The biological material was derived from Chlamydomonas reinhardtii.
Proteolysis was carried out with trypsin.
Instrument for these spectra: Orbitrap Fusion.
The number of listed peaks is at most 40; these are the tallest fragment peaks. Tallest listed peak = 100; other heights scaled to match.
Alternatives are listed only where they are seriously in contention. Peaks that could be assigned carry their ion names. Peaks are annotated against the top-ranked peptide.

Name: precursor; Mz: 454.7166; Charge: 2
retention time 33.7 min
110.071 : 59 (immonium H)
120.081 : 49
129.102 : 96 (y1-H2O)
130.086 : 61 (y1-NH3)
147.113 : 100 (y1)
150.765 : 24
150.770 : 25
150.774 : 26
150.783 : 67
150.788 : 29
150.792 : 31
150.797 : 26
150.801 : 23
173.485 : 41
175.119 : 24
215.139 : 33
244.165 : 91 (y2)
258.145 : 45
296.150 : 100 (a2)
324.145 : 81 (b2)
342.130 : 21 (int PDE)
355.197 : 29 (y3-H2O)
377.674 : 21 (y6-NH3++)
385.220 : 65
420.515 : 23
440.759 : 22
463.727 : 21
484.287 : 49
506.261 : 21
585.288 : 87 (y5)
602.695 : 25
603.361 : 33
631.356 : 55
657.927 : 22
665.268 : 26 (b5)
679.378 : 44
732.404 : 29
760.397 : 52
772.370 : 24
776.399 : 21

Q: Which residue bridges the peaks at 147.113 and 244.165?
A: The gap is 97.052, which matches proline (P), residue mass 97.053.

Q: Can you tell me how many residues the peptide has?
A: Length: 7 residues.

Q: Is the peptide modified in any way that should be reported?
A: No reportable modification.

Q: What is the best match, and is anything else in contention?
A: HWPDEPK (0.90)

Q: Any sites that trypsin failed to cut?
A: No missed sites.